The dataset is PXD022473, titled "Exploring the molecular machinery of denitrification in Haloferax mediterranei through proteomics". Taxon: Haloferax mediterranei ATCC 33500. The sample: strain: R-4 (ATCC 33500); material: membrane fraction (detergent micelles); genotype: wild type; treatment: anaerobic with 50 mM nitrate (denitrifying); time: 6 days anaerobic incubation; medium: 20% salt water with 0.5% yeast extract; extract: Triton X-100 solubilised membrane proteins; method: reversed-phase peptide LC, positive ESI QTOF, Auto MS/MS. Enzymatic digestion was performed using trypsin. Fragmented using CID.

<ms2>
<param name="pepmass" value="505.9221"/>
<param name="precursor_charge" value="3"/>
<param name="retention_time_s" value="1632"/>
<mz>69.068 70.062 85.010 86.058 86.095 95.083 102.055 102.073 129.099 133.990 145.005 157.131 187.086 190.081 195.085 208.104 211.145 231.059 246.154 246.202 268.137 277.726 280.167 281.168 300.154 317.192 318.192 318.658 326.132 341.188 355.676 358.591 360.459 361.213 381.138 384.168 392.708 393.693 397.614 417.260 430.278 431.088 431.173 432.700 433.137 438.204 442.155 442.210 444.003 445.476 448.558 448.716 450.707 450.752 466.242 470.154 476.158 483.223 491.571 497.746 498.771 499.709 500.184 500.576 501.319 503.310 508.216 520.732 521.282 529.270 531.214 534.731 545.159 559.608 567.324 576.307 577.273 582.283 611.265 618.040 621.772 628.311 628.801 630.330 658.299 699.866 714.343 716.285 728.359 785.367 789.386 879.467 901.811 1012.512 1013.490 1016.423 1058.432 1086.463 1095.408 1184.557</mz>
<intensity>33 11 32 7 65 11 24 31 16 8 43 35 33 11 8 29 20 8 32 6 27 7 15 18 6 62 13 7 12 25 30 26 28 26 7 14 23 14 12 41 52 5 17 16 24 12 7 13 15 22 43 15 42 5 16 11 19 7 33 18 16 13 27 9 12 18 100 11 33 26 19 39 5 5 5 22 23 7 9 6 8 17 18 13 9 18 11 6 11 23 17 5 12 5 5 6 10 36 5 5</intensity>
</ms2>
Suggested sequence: ALREEEGDDAIAAR
P(correct): 99%
Calculated mass: 1514.7325 Da
Precursor error: +7.9 ppm
Matched intensity: 31%
Bond coverage: 7 of 13
Neutral mass: 1514.744 Da
Residues whose order the peaks leave open: A1-E6, A13-R14
Fragment ions:
immonium L/I	86.10
immonium E	102.06
a(2)	157.13
y(2)	246.15
DAI internal	300.15
y(3)	317.19
b(6)-H2O²⁺	355.68
y(4)	430.28
b(8)²⁺	450.71
b(9)-NH3²⁺	499.71
y(5)	501.32
b(9)²⁺	508.22
b(10)-H2O²⁺	534.73
b(5)-NH3	582.28
y(7)-NH3	714.34
b(6)	728.36
b(7)	785.37
b(10)	1086.46